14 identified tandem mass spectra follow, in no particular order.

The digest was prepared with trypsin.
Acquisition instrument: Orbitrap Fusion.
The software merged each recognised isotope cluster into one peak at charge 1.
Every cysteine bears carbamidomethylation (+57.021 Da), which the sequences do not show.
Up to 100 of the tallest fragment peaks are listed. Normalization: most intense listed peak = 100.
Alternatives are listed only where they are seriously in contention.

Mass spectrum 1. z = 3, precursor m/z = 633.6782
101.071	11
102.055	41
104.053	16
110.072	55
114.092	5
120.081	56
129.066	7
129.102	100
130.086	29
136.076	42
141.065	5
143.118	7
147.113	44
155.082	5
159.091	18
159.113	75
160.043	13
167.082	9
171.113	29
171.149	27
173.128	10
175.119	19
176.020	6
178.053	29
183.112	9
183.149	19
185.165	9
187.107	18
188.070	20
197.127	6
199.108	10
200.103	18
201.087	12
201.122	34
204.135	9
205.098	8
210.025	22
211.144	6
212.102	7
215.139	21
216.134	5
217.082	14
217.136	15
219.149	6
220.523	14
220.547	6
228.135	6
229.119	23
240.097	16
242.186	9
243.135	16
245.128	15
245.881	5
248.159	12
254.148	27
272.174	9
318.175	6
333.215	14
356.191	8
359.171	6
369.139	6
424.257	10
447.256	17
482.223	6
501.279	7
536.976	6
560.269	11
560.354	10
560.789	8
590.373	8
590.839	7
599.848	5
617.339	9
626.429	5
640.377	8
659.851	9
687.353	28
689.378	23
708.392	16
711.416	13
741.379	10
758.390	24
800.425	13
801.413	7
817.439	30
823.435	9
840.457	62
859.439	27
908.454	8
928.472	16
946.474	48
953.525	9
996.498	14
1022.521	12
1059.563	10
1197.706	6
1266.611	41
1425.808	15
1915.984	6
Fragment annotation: y1 +K (147.11), y3 +SV (333.22), y4 +N (447.26), y6 +EL (689.38), y7 +Q (817.44), y8 +E (946.47), y9 +I (1059.56), b2 +LK (242.19), b6 (640.38), b7 +A (711.42), b8 +E (840.46), y1-H2O (129.10), y1-NH3 (130.09), y7-NH3 (800.43), y8-H2O (928.47), b4-NH3 (424.26), b8-NH3 (823.44), immonium Q (101.07), immonium E (102.06)
Candidate sequences:
- LKAQAQAEIEQELNSVK: 0.99

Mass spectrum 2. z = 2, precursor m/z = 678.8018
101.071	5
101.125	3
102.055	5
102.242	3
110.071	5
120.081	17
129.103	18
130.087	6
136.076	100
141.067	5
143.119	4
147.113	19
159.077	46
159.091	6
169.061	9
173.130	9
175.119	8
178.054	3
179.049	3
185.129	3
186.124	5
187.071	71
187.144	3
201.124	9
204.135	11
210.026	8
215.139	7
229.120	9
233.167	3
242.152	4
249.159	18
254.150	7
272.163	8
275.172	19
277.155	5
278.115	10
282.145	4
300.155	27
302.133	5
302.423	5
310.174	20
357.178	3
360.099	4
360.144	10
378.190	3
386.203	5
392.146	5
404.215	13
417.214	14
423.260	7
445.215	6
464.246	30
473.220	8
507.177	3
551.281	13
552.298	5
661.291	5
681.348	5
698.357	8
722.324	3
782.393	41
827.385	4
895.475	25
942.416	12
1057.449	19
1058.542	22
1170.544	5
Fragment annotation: y1 +K (147.11), y2 +G (204.14), y3 +A (275.17), y4 +E (404.22), y5 +F (551.28), y6 +F (698.36), y7 +E (827.39), y8 +D (942.42), y9 +D (1057.45), y10 +L (1170.54), b2 +DA (187.07), b3 +L (300.16), y1-H2O (129.10), y1-NH3 (130.09), y2-H2O (186.12), y4-H2O (386.20), b2-H2O (169.06), b3-H2O (282.15), a2 (159.08), a3 (272.16), internal DEF (392.15), immonium E (102.06), immonium F (120.08)
Candidate sequences:
- DALDDEFFEAGK: 0.99

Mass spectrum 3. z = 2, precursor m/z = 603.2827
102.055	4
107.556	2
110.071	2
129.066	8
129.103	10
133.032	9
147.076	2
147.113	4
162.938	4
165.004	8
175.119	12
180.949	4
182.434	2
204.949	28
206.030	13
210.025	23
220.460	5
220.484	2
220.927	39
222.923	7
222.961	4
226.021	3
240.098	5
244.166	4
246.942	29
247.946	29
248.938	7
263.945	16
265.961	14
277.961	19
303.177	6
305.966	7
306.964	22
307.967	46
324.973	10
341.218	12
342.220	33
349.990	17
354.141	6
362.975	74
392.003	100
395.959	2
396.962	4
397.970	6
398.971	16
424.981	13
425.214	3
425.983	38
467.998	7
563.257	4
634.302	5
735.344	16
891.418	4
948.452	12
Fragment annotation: y1 +R (175.12), y2 +Q (303.18), y4 +ME (563.26), y5 +A (634.30), y6 +T (735.34), y8 +GV (891.42), y9 +G (948.45), b2-H2O (240.10), b4-H2O (354.14), a1 (102.06)
Candidate sequences:
- EQGGVTAMEQR: 0.90

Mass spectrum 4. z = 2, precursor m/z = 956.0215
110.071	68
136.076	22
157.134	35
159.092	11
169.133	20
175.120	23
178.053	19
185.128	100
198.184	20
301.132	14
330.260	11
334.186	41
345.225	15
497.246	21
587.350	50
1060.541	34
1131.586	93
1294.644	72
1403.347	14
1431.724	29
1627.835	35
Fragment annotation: y1 +R (175.12), y3 +GL (345.23), y5 +LE (587.35), y11 (1131.59), y12 +Y (1294.64), y13 +H (1431.72), y15 +PV (1627.84), b2 +AI (185.13), a2 (157.13), internal HY (301.13), internal PVH (334.19), immonium H (110.07), immonium Y (136.08)
Candidate sequences:
- AIVPVHYAGSTLDLEGLR: 0.90

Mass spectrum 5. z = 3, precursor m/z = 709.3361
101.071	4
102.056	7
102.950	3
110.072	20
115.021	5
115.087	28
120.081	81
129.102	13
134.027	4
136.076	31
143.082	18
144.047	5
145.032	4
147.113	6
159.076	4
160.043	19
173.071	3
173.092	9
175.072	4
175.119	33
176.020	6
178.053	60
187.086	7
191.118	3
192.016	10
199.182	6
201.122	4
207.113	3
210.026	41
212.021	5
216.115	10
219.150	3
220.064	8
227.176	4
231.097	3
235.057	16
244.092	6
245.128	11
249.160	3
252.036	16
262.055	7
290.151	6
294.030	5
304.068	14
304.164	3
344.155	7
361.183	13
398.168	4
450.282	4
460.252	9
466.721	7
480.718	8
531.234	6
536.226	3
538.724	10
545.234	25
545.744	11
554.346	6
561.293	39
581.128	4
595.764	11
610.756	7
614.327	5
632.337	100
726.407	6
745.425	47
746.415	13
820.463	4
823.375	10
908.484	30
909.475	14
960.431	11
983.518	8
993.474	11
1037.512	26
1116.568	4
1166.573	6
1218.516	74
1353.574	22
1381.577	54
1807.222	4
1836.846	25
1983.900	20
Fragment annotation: y1 +R (175.12), y2 +E (304.16), y3 +G (361.18), y4 +V (460.25), y5 +T (561.29), y6 +A (632.34), y7 +L (745.43), y8 +Y (908.48), y9 +E (1037.51), y10 +E (1166.57), y15 (1836.85), y16 +F (1983.90), b2 +AA (143.08), b3 +F (290.15), b7 (823.38), b8 +H (960.43), b8²⁺ (480.72), b9²⁺ +E (545.23), b10 +E (1218.52), b11 +Y (1381.58), y3-NH3 (344.16), y6-H2O (614.33), b9-H2O²⁺ (536.23), a2 (115.09), internal AT (173.09), internal TV (201.12), immonium E (102.06), immonium H (110.07), immonium F (120.08), immonium Y (136.08)
Candidate sequences:
- AAFFDRDHEEYLATVGER: 0.99

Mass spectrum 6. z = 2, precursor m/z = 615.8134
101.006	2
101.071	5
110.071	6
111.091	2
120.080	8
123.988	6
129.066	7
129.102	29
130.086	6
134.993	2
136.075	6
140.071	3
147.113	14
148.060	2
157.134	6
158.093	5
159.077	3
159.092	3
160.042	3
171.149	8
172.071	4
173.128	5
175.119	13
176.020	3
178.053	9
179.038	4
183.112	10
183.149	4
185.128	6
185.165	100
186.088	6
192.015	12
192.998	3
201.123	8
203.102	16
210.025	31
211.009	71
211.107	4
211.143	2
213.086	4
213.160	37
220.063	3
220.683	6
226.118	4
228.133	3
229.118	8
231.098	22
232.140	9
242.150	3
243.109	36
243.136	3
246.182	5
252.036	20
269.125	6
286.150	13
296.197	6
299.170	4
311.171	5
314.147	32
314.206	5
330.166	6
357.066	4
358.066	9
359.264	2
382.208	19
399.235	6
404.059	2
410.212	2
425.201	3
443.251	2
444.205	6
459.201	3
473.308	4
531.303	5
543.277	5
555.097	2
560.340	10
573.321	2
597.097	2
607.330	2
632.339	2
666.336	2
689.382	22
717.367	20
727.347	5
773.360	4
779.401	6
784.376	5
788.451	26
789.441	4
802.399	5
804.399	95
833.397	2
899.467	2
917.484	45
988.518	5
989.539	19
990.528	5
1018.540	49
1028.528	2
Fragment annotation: y1 +R (175.12), y2 +G (232.14), y4 +WI (531.30), y6 +GE (717.37), y7 +S (804.40), y8 +I (917.48), y9 +A (988.52), b2 +AG (129.07), b3 +N (243.11), b4 +A (314.15), y1-NH3 (158.09), y8-H2O (899.47), y10-NH3²⁺ (543.28), a2 (101.07), a4 (286.15), internal NAI (299.17), immonium W (159.09)
Candidate sequences:
- AGNAISGEWIGR: 0.99

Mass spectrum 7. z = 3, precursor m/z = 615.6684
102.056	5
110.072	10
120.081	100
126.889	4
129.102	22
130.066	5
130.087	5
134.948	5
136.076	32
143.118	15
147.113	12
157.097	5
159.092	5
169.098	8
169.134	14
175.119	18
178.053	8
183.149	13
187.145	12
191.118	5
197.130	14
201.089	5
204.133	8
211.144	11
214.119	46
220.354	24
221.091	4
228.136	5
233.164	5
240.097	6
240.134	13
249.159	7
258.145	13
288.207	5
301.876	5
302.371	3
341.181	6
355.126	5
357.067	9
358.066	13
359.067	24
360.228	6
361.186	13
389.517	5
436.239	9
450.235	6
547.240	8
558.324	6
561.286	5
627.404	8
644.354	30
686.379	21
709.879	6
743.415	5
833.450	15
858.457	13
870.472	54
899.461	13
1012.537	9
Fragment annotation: y1 +K (147.11), y2 +G (204.13), y4 +GV (360.23), y6 +PT (558.32), y8 +AG (686.38), y9 +F (833.45), b2 +AP (169.10), b9 (899.46), b9²⁺ (450.24), b10 +L (1012.54), y1-H2O (129.10), y1-NH3 (130.09), internal GVG (214.12), internal TGV-H2O (240.13), internal TGV (258.15), internal PDK (341.18), immonium F (120.08)
Candidate sequences:
- APDKPVGSFLFAGPTGVGK: 0.90

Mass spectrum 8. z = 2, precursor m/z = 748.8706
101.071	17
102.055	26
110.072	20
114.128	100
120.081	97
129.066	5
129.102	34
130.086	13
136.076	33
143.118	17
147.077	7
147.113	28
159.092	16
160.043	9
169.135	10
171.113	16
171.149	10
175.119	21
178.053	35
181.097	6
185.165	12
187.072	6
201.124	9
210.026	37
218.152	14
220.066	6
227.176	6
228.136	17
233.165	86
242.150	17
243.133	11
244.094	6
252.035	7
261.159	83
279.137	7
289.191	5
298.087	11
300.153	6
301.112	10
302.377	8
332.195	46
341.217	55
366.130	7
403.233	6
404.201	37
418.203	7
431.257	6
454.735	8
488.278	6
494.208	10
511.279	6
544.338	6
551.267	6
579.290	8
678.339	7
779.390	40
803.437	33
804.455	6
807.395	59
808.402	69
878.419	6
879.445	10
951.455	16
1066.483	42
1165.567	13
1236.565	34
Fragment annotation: y1 +R (175.12), y3 +EN (418.20), y6 +TFI (779.39), y8 +GD (951.46), y9 +D (1066.48), y10 +V (1165.57), y11 +A (1236.57), b2 +FL (261.16), b3 +A (332.20), b4 +V (431.26), a2 (233.17), immonium E (102.06), immonium F (120.08)
Candidate sequences:
- FLAVDGDTFIENR: 0.99

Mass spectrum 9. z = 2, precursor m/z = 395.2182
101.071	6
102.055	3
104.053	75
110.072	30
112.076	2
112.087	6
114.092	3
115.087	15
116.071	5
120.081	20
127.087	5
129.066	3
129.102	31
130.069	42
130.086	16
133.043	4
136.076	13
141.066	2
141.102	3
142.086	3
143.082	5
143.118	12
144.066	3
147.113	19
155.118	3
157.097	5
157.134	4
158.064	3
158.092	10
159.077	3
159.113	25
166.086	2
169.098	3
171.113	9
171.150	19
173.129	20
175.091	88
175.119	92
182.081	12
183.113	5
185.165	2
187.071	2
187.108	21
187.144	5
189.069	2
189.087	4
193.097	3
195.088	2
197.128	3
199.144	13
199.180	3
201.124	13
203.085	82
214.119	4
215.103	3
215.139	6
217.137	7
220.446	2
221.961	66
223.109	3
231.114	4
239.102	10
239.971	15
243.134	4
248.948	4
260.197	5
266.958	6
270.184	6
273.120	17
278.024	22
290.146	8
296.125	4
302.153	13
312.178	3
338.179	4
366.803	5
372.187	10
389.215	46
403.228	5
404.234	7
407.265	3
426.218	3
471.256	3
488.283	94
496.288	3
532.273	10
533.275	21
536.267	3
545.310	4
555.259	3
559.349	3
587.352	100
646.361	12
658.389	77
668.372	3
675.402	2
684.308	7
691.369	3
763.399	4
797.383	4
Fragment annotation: y1 +R (175.12), y2 +D (290.15), y3 +V (389.22), y4 +V (488.28), y5 +V (587.35), y6 +A (658.39), b2 +MA (203.09), b3 +V (302.15), y1-NH3 (158.09), y2-NH3 (273.12), y3-NH3 (372.19), y4-NH3 (471.26), a2 (175.09), internal AV-CO (143.12), internal AV (171.11), internal VV-CO (171.15), internal VD-CO (187.11), internal VV (199.14), internal VD (215.10), internal AVV (270.18), immonium M (104.05), immonium R-NH3 (112.09)
Candidate sequences:
- MAVVVDR: 0.99

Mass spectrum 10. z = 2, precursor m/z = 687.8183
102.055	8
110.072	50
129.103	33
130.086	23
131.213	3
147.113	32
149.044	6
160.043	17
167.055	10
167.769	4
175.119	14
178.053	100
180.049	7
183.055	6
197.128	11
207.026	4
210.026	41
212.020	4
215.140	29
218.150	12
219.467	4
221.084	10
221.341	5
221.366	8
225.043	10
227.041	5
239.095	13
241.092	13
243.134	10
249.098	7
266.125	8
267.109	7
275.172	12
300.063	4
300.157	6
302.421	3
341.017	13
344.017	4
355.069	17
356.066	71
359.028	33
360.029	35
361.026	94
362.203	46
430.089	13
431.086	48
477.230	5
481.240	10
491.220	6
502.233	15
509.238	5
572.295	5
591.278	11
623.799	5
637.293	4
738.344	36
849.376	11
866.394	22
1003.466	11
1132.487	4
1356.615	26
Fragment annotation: y1 +K (147.11), y2 +A (218.15), y3 +G (275.17), y4 +S (362.20), y5 +D (477.23), y6 +N (591.28), y7 +F (738.34), y8 +Q (866.39), y9 +H (1003.47), y9²⁺ (502.23), y10 +E (1132.49), b2 +EL (243.13), b4 +EH (509.24), b5 +Q (637.29), y1-H2O (129.10), y1-NH3 (130.09), y8-NH3 (849.38), b4-H2O (491.22), a1 (102.06), a2 (215.14), a4 (481.24), immonium H (110.07)
Candidate sequences:
- ELEHQFNDSGAK: 0.99

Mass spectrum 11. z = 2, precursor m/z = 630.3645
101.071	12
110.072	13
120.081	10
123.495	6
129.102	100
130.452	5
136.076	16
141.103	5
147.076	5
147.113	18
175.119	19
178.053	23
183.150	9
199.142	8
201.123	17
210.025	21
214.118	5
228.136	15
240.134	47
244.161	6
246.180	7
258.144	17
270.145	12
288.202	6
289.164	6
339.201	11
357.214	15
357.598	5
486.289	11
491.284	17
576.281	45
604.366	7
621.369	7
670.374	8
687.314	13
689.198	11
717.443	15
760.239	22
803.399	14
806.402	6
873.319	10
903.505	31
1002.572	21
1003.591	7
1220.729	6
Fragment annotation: y1 +K (147.11), y2 +V (246.18), y5 +SGT (491.28), y6 +I (604.37), y7 +I (717.44), y9 +GE (903.51), y10 +V (1002.57), b2 +EK (258.14), b3 +V (357.21), y1-H2O (129.10), b2-H2O (240.13), b3-H2O (339.20), precursor-H2O²⁺ (621.37)
Candidate sequences:
- EKVGEIISGTVK: 0.99

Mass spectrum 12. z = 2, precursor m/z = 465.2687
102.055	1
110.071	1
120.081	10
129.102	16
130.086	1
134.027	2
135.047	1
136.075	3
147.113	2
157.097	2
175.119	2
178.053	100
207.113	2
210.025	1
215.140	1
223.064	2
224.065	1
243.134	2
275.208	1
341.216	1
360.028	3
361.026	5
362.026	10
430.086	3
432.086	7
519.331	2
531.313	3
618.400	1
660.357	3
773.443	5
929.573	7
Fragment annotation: y1 +K (147.11), y5 (531.31), y6 +E (660.36), y7 +L (773.44), b2 +GV (157.10), y1-NH3 (130.09), a2 (129.10), immonium E (102.06)
Candidate sequences:
- GVLELAAEK: 0.99

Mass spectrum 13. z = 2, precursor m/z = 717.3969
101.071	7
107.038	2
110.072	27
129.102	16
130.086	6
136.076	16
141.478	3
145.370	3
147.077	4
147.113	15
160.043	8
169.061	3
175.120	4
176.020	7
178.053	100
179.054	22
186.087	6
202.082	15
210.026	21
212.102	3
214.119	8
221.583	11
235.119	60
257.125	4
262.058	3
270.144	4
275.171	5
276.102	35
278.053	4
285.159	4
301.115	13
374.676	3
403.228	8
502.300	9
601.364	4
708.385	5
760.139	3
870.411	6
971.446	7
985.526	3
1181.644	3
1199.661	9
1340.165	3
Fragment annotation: y1 +K (147.11), y3 +GA (275.17), y5 +GA (403.23), y6 +V (502.30), y7 +V (601.36), y11 (985.53), y13 +TL (1199.66), b2 +HP (235.12), y1-H2O (129.10), y1-NH3 (130.09), y13-H2O (1181.64), precursor-H2O²⁺ (708.39), internal GAG (186.09), internal GAGA (257.13), immonium H (110.07)
Candidate sequences:
- HPTLGNNVVVGAGAK: 0.99

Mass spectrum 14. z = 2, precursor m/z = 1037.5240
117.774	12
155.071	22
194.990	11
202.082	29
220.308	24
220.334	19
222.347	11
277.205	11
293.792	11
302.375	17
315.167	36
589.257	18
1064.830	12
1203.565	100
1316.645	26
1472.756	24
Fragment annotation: y5 (589.26), y10 (1203.57), y11 +L (1316.65), y13 +GV (1472.76), b2 +SN (202.08), b3 +L (315.17)
Candidate sequences:
- SNLVGMGVLPLQFENGQDR: 0.90